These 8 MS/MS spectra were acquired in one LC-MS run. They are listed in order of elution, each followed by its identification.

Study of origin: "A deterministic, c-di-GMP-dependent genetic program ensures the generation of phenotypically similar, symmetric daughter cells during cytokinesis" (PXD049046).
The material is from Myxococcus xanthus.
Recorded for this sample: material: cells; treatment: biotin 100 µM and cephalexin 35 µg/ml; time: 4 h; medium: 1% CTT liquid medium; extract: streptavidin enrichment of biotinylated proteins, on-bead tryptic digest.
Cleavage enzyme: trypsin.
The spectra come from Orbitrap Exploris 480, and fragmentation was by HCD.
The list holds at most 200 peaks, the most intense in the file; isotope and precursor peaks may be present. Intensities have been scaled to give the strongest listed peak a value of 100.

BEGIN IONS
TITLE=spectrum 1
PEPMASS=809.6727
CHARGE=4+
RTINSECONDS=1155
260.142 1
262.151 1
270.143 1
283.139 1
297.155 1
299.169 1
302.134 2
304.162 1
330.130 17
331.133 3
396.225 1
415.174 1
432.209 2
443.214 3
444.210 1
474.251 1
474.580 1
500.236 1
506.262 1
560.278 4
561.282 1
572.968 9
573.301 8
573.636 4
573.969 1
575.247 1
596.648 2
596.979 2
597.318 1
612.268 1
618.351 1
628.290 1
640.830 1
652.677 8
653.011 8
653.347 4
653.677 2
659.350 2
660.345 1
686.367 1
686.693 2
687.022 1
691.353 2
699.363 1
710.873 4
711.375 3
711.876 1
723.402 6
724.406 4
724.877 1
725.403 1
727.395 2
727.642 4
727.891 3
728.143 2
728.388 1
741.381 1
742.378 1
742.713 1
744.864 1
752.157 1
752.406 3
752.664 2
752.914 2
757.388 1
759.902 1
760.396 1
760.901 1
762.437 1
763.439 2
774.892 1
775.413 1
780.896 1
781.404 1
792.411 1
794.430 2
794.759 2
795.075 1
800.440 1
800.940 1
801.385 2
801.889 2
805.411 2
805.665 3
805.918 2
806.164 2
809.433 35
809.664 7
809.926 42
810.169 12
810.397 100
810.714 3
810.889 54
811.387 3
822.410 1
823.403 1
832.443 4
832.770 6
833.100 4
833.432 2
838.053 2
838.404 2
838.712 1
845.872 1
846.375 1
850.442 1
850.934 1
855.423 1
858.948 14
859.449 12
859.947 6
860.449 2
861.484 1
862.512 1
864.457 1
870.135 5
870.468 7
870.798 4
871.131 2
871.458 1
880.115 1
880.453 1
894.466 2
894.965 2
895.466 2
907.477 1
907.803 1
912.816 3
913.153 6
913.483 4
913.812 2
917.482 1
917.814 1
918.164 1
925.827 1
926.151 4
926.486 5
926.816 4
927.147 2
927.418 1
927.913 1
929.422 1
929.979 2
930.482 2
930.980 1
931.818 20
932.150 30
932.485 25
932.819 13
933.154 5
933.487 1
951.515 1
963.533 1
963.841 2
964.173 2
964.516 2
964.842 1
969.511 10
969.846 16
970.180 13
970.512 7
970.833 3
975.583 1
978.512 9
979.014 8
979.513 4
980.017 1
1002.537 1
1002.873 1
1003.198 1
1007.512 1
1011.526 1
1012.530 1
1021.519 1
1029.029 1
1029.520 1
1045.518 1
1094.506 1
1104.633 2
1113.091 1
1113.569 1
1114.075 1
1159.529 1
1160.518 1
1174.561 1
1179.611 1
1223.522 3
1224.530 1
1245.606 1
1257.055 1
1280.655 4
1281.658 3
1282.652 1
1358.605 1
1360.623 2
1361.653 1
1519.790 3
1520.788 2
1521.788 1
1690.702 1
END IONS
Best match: DDVLGQLNRPATPAAPAQPAGPRPNAAREER
Assignment confidence: high
Theoretical neutral mass: 3234.6606 Da
Precursor error: +0.3 ppm
Explained intensity: 51%
Order not fixed by the main ion series: P10-A11, P16-A17, P19-A26, A27-E29, E30-R31
Annotated peaks: 304.16 = y2 | 660.35 = y5 | 710.87 = y13(2+) | 474.25 = y13(3+) | 774.89 = y14(2+) | 858.95 = y16(2+) | 572.97 = y16(3+) | 894.47 = y17(2+) | 596.65 = y17(3+) | 929.98 = y18(2+) | 978.51 = y19(2+) | 652.68 = y19(3+) | 1029.03 = y20(2+) | 686.37 = y20(3+) | 1113.09 = y22(2+) | 742.38 = y22(3+) | 794.43 = y23(3+) | 832.44 = y24(3+) | 870.14 = y25(3+) | 912.82 = y26(3+) | 931.82 = y27(3+) | 969.51 = y28(3+) | 727.40 = y28(4+) | 1002.54 = y29(3+) | 752.16 = y29(4+) | 330.13 = b3 | 443.21 = b4 | 500.24 = b5 | 628.29 = b6 | 741.38 = b7 | 855.42 = b8 | 1011.53 = b9 | 506.26 = b9(2+) | 1179.61 = b11 | 1280.66 = b12 | 640.83 = b12(2+) | 724.88 = b14(2+) | 1519.79 = b15 | 760.40 = b15(2+) | 850.44 = y16-NH3(2+) | 838.40 = b8-NH3 | 302.13 = a3 | 805.41 = parent-NH3(4+) | 270.14 = int(PAT) | 283.14 = int(PNA) | 297.16 = int(PAQ) | 299.17 = int(LGQ) | 331.13 = b3 isotope | 573.30 = y16(3+) isotope | 573.64 = y16(3+) 2nd isotope | 573.97 = y16(3+) 3rd isotope | 596.98 = y17(3+) isotope | 597.32 = y17(3+) 2nd isotope | 653.01 = y19(3+) isotope | 653.35 = y19(3+) 2nd isotope | 653.68 = y19(3+) 3rd isotope | 711.38 = y13(2+) isotope | 711.88 = y13(2+) 2nd isotope | 727.64 = y28(4+) isotope | 727.89 = y28(4+) 2nd isotope | 728.14 = y28(4+) 3rd isotope | 742.71 = y22(3+) isotope | 752.41 = y29(4+) isotope | 752.66 = y29(4+) 2nd isotope | 752.91 = y29(4+) 3rd isotope | 760.90 = b15(2+) isotope | 794.76 = y23(3+) isotope | 805.67 = parent-NH3(4+) isotope | 805.92 = parent-NH3(4+) 2nd isotope | 806.16 = parent-NH3(4+) 3rd isotope | 832.77 = y24(3+) isotope | 833.10 = y24(3+) 2nd isotope | 833.43 = y24(3+) 3rd isotope | 859.45 = y16(2+) isotope | 859.95 = y16(2+) 2nd isotope | 860.45 = y16(2+) 3rd isotope | 870.47 = y25(3+) isotope | 870.80 = y25(3+) 2nd isotope | 871.13 = y25(3+) 3rd isotope | 894.97 = y17(2+) isotope | 895.47 = y17(2+) 2nd isotope | 913.15 = y26(3+) isotope | 913.48 = y26(3+) 2nd isotope | 913.81 = y26(3+) 3rd isotope | 930.48 = y18(2+) isotope | 930.98 = y18(2+) 2nd isotope | 932.15 = y27(3+) isotope | 932.49 = y27(3+) 2nd isotope | 932.82 = y27(3+) 3rd isotope | 969.85 = y28(3+) isotope | 970.18 = y28(3+) 2nd isotope | 970.51 = y28(3+) 3rd isotope | 979.01 = y19(2+) isotope | 979.51 = y19(2+) 2nd isotope | 980.02 = y19(2+) 3rd isotope | 1002.87 = y29(3+) isotope | 1012.53 = b9 isotope | 1281.66 = b12 isotope | 1282.65 = b12 2nd isotope | 1520.79 = b15 isotope | 1521.79 = b15 2nd isotope

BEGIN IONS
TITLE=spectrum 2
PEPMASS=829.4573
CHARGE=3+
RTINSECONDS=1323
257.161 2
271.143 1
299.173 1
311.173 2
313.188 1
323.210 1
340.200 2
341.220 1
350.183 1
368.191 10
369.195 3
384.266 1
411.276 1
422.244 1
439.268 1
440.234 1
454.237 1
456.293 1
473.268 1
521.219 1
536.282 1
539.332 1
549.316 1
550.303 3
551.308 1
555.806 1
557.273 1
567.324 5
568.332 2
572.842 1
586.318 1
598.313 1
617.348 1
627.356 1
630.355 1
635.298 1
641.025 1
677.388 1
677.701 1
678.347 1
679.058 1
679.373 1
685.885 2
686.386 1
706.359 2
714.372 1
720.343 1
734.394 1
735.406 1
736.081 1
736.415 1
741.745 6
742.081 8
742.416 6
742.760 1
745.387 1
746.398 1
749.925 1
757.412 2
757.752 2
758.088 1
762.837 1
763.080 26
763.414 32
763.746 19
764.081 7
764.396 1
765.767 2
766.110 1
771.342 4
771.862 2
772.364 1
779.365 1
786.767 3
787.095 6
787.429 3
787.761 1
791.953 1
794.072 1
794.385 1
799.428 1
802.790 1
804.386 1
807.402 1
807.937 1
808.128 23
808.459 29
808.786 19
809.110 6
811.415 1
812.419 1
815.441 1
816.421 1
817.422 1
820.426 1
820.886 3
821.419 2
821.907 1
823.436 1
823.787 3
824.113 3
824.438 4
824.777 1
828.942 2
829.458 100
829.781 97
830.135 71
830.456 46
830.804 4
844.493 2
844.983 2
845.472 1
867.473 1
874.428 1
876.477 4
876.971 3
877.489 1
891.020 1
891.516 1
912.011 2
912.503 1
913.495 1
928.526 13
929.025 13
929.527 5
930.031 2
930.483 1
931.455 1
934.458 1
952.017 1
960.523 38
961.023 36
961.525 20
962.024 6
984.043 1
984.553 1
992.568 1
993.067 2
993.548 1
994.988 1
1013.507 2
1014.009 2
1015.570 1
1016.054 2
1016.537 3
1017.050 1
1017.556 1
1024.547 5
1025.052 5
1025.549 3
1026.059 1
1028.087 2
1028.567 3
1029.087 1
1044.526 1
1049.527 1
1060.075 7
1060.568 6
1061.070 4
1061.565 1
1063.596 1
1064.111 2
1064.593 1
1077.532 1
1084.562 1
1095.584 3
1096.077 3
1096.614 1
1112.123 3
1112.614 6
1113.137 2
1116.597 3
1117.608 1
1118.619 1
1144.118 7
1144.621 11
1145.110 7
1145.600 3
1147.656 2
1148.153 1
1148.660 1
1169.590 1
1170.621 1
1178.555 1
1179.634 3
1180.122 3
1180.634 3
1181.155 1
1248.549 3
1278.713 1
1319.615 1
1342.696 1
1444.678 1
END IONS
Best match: KAPAAQPAPGVRPEPTVLPLSSM(+15.99)R
Assignment confidence: fairly high
Theoretical neutral mass: 2485.3475 Da
Precursor error: +1.0 ppm
Explained intensity: 56%
Order not fixed by the main ion series: P9-G10, V11-R12, P13-E14, T16-L18, P19-R24
Annotated peaks: 706.36 = y6 | 1116.60 = y10 | 1342.70 = y12 | 799.43 = y14(2+) | 876.48 = y16(2+) | 912.01 = y17(2+) | 960.52 = y18(2+) | 1024.55 = y19(2+) | 1060.08 = y20(2+) | 1095.58 = y21(2+) | 1144.12 = y22(2+) | 763.08 = y22(3+) | 1179.63 = y23(2+) | 439.27 = b5 | 567.32 = b6 | 735.41 = b8 | 572.84 = b12(2+) | 685.89 = b14(2+) | 734.39 = b15(2+) | 891.02 = b18(2+) | 1278.71 = y12-CH4SO | 867.47 = y16-H2O(2+) | 928.53 = y18-CH4SO(2+) | 952.02 = y18-NH3(2+) | 1016.05 = y19-NH3(2+) | 1063.60 = y21-CH4SO(2+) | 1112.12 = y22-CH4SO(2+) | 1170.62 = y23-H2O(2+) | 422.24 = b5-NH3 | 549.32 = b6-H2O | 550.30 = b6-NH3 | 815.44 = b9-NH3 | 539.33 = a6 | 808.13 = parent-CH4SO(3+) | 823.79 = parent-NH3(3+) | 829.46 = parent(3+) | 311.17 = int(APAA) | 368.19 = int(PAAQ) | 536.28 = int(PAAQPA) | 369.20 = int(PAAQ) isotope | 551.31 = b6-NH3 isotope | 568.33 = b6 isotope | 686.39 = b14(2+) isotope | 763.41 = y22(3+) isotope | 763.75 = y22(3+) 2nd isotope | 764.08 = y22(3+) 3rd isotope | 808.46 = parent-CH4SO(3+) isotope | 808.79 = parent-CH4SO(3+) 2nd isotope | 876.97 = y16(2+) isotope | 891.52 = b18(2+) isotope | 929.03 = y18-CH4SO(2+) isotope | 929.53 = y18-CH4SO(2+) 2nd isotope | 930.03 = y18-CH4SO(2+) 3rd isotope | 961.02 = y18(2+) isotope | 961.53 = y18(2+) 2nd isotope | 962.02 = y18(2+) 3rd isotope | 1025.05 = y19(2+) isotope | 1025.55 = y19(2+) 2nd isotope | 1026.06 = y19(2+) 3rd isotope | 1060.57 = y20(2+) isotope | 1061.07 = y20(2+) 2nd isotope | 1061.57 = y20(2+) 3rd isotope | 1096.08 = y21(2+) isotope | 1117.61 = y10 isotope | 1118.62 = y10 2nd isotope | 1144.62 = y22(2+) isotope

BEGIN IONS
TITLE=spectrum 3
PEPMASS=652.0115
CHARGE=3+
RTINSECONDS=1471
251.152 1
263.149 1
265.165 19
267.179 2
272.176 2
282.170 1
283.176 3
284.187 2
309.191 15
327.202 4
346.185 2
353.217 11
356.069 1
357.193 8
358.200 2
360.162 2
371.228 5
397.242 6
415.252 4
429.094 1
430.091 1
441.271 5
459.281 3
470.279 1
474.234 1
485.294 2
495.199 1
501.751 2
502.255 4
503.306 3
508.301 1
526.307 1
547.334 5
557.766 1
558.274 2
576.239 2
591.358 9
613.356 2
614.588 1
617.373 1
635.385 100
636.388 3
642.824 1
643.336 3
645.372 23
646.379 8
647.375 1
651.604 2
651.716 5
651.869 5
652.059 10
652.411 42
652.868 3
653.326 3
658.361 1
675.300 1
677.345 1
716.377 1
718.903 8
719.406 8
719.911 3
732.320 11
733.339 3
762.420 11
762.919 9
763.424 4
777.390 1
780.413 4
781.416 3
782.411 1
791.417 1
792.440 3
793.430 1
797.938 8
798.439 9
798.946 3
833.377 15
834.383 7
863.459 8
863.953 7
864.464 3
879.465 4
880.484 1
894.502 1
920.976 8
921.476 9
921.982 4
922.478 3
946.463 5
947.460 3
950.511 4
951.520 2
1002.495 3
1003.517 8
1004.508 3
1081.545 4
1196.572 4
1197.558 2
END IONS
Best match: IDMASPNPVLRDPPIYR
Assignment confidence: fairly high
Theoretical neutral mass: 1953.0142 Da
Precursor error: -0.8 ppm
Explained intensity: 24%
Order not fixed by the main ion series: P6-N7, P8-D12, P13-R17
Annotated peaks: 645.37 = y5 | 613.36 = y10(2+) | 718.90 = y12(2+) | 762.42 = y13(2+) | 797.94 = y14(2+) | 863.46 = y15(2+) | 920.98 = y16(2+) | 360.16 = b3 | 646.38 = y5 isotope | 719.41 = y12(2+) isotope | 719.91 = y12(2+) 2nd isotope | 762.92 = y13(2+) isotope | 763.42 = y13(2+) 2nd isotope | 798.44 = y14(2+) isotope | 798.95 = y14(2+) 2nd isotope | 863.95 = y15(2+) isotope | 921.48 = y16(2+) isotope | 921.98 = y16(2+) 2nd isotope | 922.48 = y16(2+) 3rd isotope
Likely interfering peptide: LGWLTGVDDNGR (2+), giving 346.19 = y3 | 357.19 = b3 | 470.28 = b4 | 576.24 = y5 | 833.38 = y8 | 946.46 = y9

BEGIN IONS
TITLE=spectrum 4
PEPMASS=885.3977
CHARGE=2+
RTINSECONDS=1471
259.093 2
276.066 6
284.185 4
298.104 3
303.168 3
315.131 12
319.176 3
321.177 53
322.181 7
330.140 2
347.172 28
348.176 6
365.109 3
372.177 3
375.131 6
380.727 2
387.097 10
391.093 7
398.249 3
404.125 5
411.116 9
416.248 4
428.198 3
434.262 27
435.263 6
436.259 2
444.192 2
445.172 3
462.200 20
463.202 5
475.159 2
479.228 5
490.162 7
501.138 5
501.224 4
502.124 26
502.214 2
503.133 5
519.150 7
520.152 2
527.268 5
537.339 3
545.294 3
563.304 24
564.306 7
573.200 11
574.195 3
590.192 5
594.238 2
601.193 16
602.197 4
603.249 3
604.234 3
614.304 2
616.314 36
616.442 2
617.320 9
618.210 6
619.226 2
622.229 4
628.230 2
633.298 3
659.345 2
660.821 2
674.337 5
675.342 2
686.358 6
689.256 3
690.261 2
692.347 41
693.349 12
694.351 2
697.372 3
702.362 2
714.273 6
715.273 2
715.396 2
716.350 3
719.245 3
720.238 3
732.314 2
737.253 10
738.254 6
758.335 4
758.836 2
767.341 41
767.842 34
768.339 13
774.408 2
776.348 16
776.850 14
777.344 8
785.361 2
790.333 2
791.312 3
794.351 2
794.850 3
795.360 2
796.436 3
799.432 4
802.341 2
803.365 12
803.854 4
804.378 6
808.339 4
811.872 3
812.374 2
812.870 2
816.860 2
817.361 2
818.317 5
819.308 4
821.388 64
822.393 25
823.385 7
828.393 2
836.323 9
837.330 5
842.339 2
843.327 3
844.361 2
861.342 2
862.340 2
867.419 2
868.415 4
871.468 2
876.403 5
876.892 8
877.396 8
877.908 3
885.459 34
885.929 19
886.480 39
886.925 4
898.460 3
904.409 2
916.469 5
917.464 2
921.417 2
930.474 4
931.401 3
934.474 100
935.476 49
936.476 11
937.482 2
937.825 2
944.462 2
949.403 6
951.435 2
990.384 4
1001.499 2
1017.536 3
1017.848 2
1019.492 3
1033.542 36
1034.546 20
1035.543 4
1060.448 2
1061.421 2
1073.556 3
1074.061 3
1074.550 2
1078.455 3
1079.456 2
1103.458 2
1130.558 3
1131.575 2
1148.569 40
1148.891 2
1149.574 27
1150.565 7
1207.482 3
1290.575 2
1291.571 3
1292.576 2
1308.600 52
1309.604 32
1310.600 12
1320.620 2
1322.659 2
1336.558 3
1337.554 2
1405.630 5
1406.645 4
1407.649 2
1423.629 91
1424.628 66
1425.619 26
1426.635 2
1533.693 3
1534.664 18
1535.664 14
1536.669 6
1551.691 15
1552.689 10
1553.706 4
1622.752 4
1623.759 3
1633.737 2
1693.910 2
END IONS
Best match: FAQDC(+57.02)DVLEEELSSK
Assignment confidence: high
Theoretical neutral mass: 1768.7825 Da
Precursor error: -1.0 ppm
Explained intensity: 72%
Order not fixed by the main ion series: S13-K15
Annotated peaks: 321.18 = y3 | 434.26 = y4 | 563.30 = y5 | 692.35 = y6 | 821.39 = y7 | 934.47 = y8 | 1033.54 = y9 | 1148.57 = y10 | 1308.60 = y11 | 1423.63 = y12 | 1551.69 = y13 | 776.35 = y13(2+) | 811.87 = y14(2+) | 347.17 = b3 | 462.20 = b4 | 622.23 = b5 | 737.25 = b6 | 836.32 = b7 | 949.40 = b8 | 1078.46 = b9 | 303.17 = y3-H2O | 416.25 = y4-H2O | 545.29 = y5-H2O | 674.34 = y6-H2O | 916.47 = y8-H2O | 1130.56 = y10-H2O | 1291.57 = y11-NH3 | 1405.63 = y12-H2O | 1534.66 = y13-NH3 | 767.34 = y13-H2O(2+) | 444.19 = b4-H2O | 445.17 = b4-NH3 | 719.25 = b6-H2O | 720.24 = b6-NH3 | 818.32 = b7-H2O | 819.31 = b7-NH3 | 931.40 = b8-H2O | 1060.45 = b9-H2O | 1061.42 = b9-NH3 | 319.18 = a3 | 594.24 = a5 | 921.42 = a8 | 876.40 = parent-H2O(2+) | 876.89 = parent-NH3(2+) | 259.09 = int(EE) | 276.07 = int(DC(+57.02)) | 315.13 = int(AQD) | 372.18 = int(LEE) | 375.13 = int(C(+57.02)DV) | 391.09 = int(DC(+57.02)D) | 404.13 = int(QDC(+57.02)) | 475.16 = int(AQDC(+57.02)) | 490.16 = int(DC(+57.02)DV) | 519.15 = int(QDC(+57.02)D) | 322.18 = y3 isotope | 348.18 = b3 isotope | 435.26 = y4 isotope | 463.20 = b4 isotope | 520.15 = int(QDC(+57.02)D) isotope | 564.31 = y5 isotope | 675.34 = y6-H2O isotope | 693.35 = y6 isotope | 694.35 = y6 2nd isotope | 738.25 = b6 isotope | 767.84 = y13-H2O(2+) isotope | 768.34 = y13-H2O(2+) 2nd isotope | 776.85 = y13(2+) isotope | 777.34 = y13(2+) 2nd isotope | 812.37 = y14(2+) isotope | 812.87 = y14(2+) 2nd isotope | 822.39 = y7 isotope | 837.33 = b7 isotope | 877.40 = parent-NH3(2+) isotope | 935.48 = y8 isotope | 936.48 = y8 2nd isotope | 937.48 = y8 3rd isotope | 1034.55 = y9 isotope | 1035.54 = y9 2nd isotope | 1079.46 = b9 isotope | 1149.57 = y10 isotope | 1292.58 = y11-NH3 isotope | 1309.60 = y11 isotope | 1310.60 = y11 2nd isotope | 1406.65 = y12-H2O isotope | 1407.65 = y12-H2O 2nd isotope | 1424.63 = y12 isotope | 1425.62 = y12 2nd isotope | 1426.64 = y12 3rd isotope | 1535.66 = y13-NH3 isotope | 1536.67 = y13-NH3 2nd isotope | 1552.69 = y13 isotope | 1553.71 = y13 2nd isotope

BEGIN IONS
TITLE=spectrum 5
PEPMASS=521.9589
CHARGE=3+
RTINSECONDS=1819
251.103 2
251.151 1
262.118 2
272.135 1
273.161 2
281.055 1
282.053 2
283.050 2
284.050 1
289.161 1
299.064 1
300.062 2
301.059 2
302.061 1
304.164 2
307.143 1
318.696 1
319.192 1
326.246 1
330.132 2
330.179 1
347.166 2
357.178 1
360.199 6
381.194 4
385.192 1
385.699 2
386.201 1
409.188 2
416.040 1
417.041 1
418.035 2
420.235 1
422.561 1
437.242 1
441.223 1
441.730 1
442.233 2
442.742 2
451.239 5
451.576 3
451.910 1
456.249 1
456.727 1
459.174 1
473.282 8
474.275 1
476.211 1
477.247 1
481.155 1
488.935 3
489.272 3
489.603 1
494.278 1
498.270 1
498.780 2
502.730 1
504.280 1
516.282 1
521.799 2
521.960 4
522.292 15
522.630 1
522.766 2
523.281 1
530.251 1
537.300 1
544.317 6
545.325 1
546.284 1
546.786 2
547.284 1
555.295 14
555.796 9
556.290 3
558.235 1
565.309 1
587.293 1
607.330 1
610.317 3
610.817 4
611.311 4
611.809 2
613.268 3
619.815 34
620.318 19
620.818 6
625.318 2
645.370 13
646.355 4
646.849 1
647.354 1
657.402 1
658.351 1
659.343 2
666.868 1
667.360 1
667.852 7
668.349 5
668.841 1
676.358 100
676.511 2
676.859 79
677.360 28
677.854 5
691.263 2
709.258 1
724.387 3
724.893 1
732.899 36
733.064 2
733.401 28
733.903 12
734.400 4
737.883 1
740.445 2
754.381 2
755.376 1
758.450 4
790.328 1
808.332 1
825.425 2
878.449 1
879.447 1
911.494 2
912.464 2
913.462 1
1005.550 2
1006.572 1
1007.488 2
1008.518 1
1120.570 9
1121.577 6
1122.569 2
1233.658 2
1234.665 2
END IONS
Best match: VLLENLLRHEDGR
Assignment confidence: high
Theoretical neutral mass: 1562.8529 Da
Precursor error: +1.3 ppm
Explained intensity: 65%
Order not fixed by the main ion series: G12-R13
Annotated peaks: 347.17 = y3 | 476.21 = y4 | 613.27 = y5 | 385.19 = y6(2+) | 441.73 = y7(2+) | 498.27 = y8(2+) | 555.30 = y9(2+) | 619.82 = y10(2+) | 676.36 = y11(2+) | 451.24 = y11(3+) | 732.90 = y12(2+) | 488.94 = y12(3+) | 326.25 = b3 | 666.87 = b11(2+) | 489.27 = y8-H2O(2+) | 546.28 = y9-H2O(2+) | 546.79 = y9-NH3(2+) | 724.39 = y12-NH3(2+) | 658.35 = b11-NH3(2+) | 516.28 = parent-NH3(3+) | 521.96 = parent(3+) | 357.18 = int(LEN) | 451.58 = y11(3+) isotope | 451.91 = y11(3+) 2nd isotope | 547.28 = y9-NH3(2+) isotope | 555.80 = y9(2+) isotope | 620.32 = y10(2+) isotope | 620.82 = y10(2+) 2nd isotope | 676.86 = y11(2+) isotope | 677.36 = y11(2+) 2nd isotope | 724.89 = y12-NH3(2+) isotope | 733.40 = y12(2+) isotope | 733.90 = y12(2+) 2nd isotope | 734.40 = y12(2+) 3rd isotope
Likely interfering peptide: SYDDVEVLTALANR (3+), giving 251.10 = b2 | 289.16 = y2 | 360.20 = y3 | 473.28 = y4 | 481.16 = b4 | 544.32 = y5 | 645.37 = y6 | 758.45 = y7 | 808.33 = b7

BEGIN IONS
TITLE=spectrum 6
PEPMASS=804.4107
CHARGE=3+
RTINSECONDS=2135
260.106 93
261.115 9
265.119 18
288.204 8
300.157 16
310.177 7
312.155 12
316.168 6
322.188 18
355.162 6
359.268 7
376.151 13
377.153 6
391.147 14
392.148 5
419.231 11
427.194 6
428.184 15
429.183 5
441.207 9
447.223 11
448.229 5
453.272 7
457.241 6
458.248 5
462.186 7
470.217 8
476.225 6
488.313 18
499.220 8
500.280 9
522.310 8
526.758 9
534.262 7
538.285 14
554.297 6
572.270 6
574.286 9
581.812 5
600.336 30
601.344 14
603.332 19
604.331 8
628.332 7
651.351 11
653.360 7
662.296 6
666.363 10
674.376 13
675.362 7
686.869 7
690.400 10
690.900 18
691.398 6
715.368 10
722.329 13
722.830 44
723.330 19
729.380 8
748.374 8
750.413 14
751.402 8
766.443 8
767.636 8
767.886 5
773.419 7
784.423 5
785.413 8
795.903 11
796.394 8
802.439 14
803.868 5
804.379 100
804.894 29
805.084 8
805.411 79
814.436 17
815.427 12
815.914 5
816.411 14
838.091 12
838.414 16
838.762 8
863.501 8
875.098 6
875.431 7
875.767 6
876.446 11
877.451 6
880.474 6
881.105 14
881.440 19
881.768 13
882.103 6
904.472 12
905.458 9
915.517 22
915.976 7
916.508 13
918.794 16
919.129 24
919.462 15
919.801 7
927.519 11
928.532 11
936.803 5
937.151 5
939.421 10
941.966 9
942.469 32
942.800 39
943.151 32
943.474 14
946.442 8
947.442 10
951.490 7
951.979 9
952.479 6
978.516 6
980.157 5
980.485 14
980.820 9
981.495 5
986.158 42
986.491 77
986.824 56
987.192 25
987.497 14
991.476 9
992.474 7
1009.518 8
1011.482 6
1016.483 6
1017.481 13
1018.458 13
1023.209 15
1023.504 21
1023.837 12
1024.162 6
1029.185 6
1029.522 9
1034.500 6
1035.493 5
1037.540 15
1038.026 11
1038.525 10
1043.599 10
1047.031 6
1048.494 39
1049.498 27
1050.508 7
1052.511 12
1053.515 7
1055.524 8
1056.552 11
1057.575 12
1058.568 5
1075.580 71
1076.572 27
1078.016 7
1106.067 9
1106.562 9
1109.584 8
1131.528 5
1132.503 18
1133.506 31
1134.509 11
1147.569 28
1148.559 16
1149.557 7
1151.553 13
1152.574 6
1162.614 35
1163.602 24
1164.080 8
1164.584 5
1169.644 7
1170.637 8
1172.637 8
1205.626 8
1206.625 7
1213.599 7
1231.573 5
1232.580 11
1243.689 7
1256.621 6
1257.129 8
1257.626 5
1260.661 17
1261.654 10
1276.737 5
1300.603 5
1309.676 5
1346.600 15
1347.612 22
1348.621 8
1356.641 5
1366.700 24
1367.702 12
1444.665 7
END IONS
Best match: TYYAPSNAALVIVGDFEPEQVK
Assignment confidence: fairly high
Theoretical neutral mass: 2410.2056 Da
Precursor error: +1.9 ppm
Explained intensity: 11%
Order not fixed by the main ion series: T1-Y2, P5-A9, P18-K22
Annotated peaks: 600.34 = y5 | 729.38 = y6 | 876.45 = y7 | 991.48 = y8 | 1048.49 = y9 | 1147.57 = y10 | 574.29 = y10(2+) | 1260.66 = y11 | 265.12 = b2 | 428.18 = b3 | 499.22 = b4 | 939.42 = b9 | 1052.51 = b10 | 1034.50 = b10-H2O | 429.18 = b3 isotope | 601.34 = y5 isotope | 877.45 = y7 isotope | 992.47 = y8 isotope | 1049.50 = y9 isotope | 1050.51 = y9 2nd isotope | 1053.52 = b10 isotope | 1261.65 = y11 isotope

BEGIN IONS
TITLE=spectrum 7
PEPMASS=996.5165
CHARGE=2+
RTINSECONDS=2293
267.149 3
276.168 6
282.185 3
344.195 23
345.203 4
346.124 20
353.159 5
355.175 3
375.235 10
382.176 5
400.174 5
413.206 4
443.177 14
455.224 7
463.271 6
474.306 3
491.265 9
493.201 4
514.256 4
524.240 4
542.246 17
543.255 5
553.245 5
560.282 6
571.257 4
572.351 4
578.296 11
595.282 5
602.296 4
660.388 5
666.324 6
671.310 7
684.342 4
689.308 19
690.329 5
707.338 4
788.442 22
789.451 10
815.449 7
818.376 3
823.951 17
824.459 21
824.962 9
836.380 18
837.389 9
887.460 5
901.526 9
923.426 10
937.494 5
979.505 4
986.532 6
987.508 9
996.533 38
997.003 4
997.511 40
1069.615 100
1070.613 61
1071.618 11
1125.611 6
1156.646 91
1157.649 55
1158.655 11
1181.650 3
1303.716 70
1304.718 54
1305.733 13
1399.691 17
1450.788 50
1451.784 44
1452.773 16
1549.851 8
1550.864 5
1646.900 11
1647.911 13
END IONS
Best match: SEEPVFFSPALGAWVVTR
Assignment confidence: high
Theoretical neutral mass: 1991.0153 Da
Precursor error: +1.6 ppm
Explained intensity: 76%
Order not fixed by the main ion series: S1-E3, P9-A10, G12-A13, T17-R18
Annotated peaks: 276.17 = y2 | 375.24 = y3 | 474.31 = y4 | 660.39 = y5 | 788.44 = y7 | 901.53 = y8 | 1069.62 = y10 | 1156.65 = y11 | 1303.72 = y12 | 1450.79 = y13 | 1549.85 = y14 | 1646.90 = y15 | 823.95 = y15(2+) | 346.12 = b3 | 443.18 = b4 | 542.25 = b5 | 689.31 = b6 | 836.38 = b7 | 815.45 = y15-NH3(2+) | 524.24 = b5-H2O | 671.31 = b6-H2O | 818.38 = b7-H2O | 987.51 = parent-H2O(2+) | 344.20 = int(PVF) | 382.18 = int(FFS) | 491.27 = int(PVFF) | 578.30 = int(PVFFS) | 789.45 = y7 isotope | 824.46 = y15(2+) isotope | 824.96 = y15(2+) 2nd isotope | 837.39 = b7 isotope | 1070.61 = y10 isotope | 1071.62 = y10 2nd isotope | 1157.65 = y11 isotope | 1158.66 = y11 2nd isotope | 1304.72 = y12 isotope | 1451.78 = y13 isotope | 1550.86 = y14 isotope | 1647.91 = y15 isotope

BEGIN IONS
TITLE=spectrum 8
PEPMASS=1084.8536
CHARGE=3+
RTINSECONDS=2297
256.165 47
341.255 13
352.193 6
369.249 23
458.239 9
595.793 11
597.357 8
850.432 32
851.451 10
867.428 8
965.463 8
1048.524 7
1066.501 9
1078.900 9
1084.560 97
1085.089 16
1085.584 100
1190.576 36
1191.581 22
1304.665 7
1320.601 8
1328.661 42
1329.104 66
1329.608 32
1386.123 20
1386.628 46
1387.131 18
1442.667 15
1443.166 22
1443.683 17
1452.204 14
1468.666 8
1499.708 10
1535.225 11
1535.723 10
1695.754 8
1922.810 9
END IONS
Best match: LAALLDPDSFEEFDKELEPQDPLGFSDSK
Assignment confidence: fairly high
Theoretical neutral mass: 3251.5398 Da
Precursor error: -0.3 ppm
Explained intensity: 39%
Order not fixed by the main ion series: L1-A3, P7-E18, P19-Q20, P22-K29
Annotated peaks: 850.43 = y8 | 965.46 = y9 | 1190.58 = y11 | 595.79 = y11(2+) | 1386.12 = y24(2+) | 1442.67 = y25(2+) | 256.17 = b3 | 369.25 = b4 | 597.36 = b6 | 341.26 = a4 | 1191.58 = y11 isotope | 1386.63 = y24(2+) isotope | 1387.13 = y24(2+) 2nd isotope | 1443.17 = y25(2+) isotope